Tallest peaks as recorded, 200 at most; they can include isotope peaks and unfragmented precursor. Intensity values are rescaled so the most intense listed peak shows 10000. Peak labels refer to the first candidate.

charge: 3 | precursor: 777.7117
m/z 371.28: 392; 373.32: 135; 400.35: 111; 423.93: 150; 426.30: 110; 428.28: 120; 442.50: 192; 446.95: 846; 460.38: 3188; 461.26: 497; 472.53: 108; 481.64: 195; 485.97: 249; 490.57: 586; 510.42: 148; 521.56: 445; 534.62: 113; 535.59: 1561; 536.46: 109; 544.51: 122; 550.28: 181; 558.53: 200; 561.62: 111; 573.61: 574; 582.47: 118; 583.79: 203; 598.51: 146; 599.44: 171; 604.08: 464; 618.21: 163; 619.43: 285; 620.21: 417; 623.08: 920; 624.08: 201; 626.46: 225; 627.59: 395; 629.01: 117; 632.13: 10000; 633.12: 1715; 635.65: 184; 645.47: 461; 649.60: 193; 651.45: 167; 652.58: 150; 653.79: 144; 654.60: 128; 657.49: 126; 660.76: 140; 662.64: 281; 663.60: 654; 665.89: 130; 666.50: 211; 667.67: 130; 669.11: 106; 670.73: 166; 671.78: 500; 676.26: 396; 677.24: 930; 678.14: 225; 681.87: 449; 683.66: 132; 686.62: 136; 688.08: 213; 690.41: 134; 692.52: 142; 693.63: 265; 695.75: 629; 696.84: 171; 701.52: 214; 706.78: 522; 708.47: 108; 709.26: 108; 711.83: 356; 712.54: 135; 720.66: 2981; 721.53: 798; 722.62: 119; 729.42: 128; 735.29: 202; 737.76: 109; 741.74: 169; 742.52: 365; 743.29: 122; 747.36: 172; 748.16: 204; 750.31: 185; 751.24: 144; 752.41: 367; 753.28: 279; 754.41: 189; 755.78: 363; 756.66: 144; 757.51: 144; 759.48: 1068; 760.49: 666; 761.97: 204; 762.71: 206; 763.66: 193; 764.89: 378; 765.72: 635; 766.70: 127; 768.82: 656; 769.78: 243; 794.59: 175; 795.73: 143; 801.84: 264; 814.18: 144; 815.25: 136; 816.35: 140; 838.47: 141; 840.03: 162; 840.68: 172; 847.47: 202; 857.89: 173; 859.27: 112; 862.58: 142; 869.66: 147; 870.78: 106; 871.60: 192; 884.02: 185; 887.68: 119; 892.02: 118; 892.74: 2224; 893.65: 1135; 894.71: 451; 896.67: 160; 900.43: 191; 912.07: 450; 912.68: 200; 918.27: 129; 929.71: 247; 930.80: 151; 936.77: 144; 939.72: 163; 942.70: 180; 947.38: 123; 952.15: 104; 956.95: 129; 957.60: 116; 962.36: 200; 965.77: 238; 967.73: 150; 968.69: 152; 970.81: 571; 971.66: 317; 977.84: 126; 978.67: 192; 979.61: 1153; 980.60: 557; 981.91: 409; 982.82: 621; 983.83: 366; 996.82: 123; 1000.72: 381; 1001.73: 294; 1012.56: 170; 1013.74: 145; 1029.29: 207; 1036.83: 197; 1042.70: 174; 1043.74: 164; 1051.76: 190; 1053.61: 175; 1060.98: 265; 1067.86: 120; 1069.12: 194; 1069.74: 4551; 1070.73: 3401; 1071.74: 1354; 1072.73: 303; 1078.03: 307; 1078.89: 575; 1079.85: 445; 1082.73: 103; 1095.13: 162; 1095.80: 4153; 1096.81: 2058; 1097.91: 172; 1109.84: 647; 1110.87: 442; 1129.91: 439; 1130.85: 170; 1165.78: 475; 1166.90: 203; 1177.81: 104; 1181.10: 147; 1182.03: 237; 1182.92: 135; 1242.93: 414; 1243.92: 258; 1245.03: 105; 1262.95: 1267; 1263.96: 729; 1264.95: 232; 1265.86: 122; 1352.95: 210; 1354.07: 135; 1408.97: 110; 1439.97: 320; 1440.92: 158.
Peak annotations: y6 = 666.50, y8 +PE = 892.74, y8++ = 446.95, y9 +S = 979.61, y10 +W = 1165.78, y11 +P = 1262.95, y11++ = 632.13, b9 = 1069.74, b9++ = 535.59, b11 +PW = 1352.95, b11++ = 677.24, b12 +S = 1439.97, b12++ = 720.66, y11-H2O++ = 623.08, y8 iso1 = 893.65, y9 iso1 = 980.60, b9 iso1 = 1070.73, y11 iso1 = 1263.96, b11 iso1 = 1354.07, b12 iso1 = 1440.92
Possible identities:
1. FQHPEPYAVPWSPEGVTYAR | 90%
Mods: none; Precursor error: +0.5 ppm; Bonds covered: 5 of 19; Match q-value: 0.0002; Observed mass: 2330.113 Da

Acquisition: Taxonomy: Selaginella moellendorffii. Experimental condition: run type: fraction series; material: green tissue; extract: native protein extract, size exclusion chromatography; fraction: SEC fraction 03. Protease used: trypsin. Recorded on Orbitrap Fusion Lumos. Fragment masses are of low resolution, good to about 0.5 m/z.